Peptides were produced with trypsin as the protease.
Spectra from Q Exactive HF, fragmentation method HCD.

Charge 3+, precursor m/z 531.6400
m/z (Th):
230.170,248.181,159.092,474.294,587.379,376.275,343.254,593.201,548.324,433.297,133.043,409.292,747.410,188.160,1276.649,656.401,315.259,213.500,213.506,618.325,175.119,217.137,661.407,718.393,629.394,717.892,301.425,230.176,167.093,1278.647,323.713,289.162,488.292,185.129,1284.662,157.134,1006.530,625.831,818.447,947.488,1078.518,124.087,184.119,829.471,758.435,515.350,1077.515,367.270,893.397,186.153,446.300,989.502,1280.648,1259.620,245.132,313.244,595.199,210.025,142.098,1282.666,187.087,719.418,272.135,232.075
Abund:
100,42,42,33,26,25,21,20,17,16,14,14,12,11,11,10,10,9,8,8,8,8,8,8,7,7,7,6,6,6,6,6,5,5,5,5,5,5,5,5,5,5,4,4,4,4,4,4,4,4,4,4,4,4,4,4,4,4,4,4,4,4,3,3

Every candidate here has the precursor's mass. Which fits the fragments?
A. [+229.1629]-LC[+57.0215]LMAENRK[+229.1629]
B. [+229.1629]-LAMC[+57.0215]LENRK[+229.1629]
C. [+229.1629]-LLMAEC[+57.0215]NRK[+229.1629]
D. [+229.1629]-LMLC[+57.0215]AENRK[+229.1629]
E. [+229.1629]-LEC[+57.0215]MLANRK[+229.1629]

Answer D: [+229.1629]-LMLC[+57.0215]AENRK[+229.1629]. Matched fragment ions of the b and y series: 7 for A, 6 for B, 7 for C, 10 for D and 5 for E.

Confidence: very strong
Assigned peaks: 133.04 imm(C(cam)), 230.17 tag ion, 315.26 a1, 323.71 y3(2+), 343.25 b1, 376.28 y1, 446.30 a2, 474.29 b2, 515.35 y2-NH3, 587.38 b3, 625.83 y8(2+), 629.39 y3-NH3, 719.42 a4, 747.41 b4, 758.44 y4-NH3, 818.45 b5, 829.47 y5-NH3, 947.49 b6, 989.50 y6-NH3, 1006.53 y6